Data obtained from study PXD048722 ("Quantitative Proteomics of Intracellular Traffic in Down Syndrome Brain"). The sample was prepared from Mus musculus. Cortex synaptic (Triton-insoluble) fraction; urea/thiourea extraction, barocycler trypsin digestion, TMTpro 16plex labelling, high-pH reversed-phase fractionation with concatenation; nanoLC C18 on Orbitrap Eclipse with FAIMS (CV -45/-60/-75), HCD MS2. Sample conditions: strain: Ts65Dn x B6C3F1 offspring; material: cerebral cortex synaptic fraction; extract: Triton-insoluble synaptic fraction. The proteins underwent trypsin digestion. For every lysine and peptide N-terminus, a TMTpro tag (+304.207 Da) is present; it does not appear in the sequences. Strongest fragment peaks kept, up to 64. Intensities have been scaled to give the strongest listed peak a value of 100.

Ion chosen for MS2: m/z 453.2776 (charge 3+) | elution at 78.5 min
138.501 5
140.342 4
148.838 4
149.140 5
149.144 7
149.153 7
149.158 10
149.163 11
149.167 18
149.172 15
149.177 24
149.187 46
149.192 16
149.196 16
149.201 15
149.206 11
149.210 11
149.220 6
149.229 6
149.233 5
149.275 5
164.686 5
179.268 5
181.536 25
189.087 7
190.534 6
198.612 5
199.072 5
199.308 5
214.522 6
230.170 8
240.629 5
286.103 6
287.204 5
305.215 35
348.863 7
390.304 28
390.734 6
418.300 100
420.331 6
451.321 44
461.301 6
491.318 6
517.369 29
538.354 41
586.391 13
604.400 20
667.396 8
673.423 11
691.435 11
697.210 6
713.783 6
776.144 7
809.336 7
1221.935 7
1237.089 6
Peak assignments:
451.321	y1+
538.354	y2+
667.396	y3+
418.300	b1+
517.369	b2+
604.400	b3+
691.435	b4+
586.391	b3-H2O+
673.423	b4-H2O+
390.304	a1+
305.215	cleaved tag
Proposed peptide: LVSSESK 0.99
PTMs: only the fixed ones
Chemical formula: C47[13C]14H106N10[15N]4O19
Calculated mass: 1356.8110 Da
Mass error: -0.0 ppm
Share of listed intensity explained: 45%
Bond coverage: 6 of 6
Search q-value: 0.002
Protein's organism: Mus musculus
Order not fixed by the main ion series: none